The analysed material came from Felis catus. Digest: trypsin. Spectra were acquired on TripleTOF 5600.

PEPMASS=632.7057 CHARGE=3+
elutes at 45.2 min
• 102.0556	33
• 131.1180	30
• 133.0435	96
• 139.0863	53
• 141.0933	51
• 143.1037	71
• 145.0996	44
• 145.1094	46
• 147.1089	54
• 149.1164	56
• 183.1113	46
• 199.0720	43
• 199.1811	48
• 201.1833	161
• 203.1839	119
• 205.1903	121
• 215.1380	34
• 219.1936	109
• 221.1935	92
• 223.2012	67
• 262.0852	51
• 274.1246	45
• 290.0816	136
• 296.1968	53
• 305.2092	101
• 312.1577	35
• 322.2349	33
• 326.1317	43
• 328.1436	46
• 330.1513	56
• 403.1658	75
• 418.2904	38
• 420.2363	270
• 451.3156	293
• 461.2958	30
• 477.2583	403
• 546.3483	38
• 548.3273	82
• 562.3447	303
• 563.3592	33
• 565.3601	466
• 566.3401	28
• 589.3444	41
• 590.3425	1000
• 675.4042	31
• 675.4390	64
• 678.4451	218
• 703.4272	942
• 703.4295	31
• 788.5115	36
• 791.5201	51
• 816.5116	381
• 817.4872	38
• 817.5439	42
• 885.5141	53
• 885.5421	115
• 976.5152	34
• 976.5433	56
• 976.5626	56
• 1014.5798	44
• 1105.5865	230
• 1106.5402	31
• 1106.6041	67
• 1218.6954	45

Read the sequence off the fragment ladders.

The precursor at m/z 632.7057, charge 3+, has a neutral mass of 1895.095 Da.

y series, read from the C-terminus, beginning at water plus a proton (19.018):
y1 451.3156: +432.2978 = K(+304.21)
y2 565.3601: +114.0445 = N
y3 678.4451: +113.0850 = L/I
y4 791.5201: +113.0750 = L/I
From the end of the y ladder to the whole peptide (MH+): 1104.58 = an unresolved gap

b series, reading in from the N-terminus, initial value a proton (1.007):
b1 420.2363: +419.2290 = D with the terminal +304.21
b2 477.2583: +57.0220 = G
b3 590.3425: +113.0842 = L/I
b4 703.4295: +113.0870 = L/I
b5 816.5116: +113.0821 = L/I
b6 976.5433: +160.0317 = C(+57.02)
b7 1105.5865: +129.0432 = E

Record: peptide [iTRAQ8plex]-DGIILC[Carbamidomethyl]ELINK[iTRAQ8plex], matched; mass 1895.101 Da, calculated. The steps do not tell L from I, so the letters chosen there are not shown by the ladders.

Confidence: 99%
Fragment ions: 102.0556 imm. E, 133.0435 imm. C(cam), 262.0852 internal C[Carbamidomethyl]E-CO, 290.0816 internal C[Carbamidomethyl]E, 305.2092 cleaved tag, 403.1658 internal LC[Carbamidomethyl]E, 420.2363 b1, 451.3156 y1, 477.2583 b2, 548.3273 y2-NH3, 562.3447 a3, 565.3601 y2, 590.3425 b3, 678.4451 y3, 703.4295 b4, 788.5115 a5, 791.5201 y4, 816.5116 b5, 976.5433 b6, 1105.5865 b7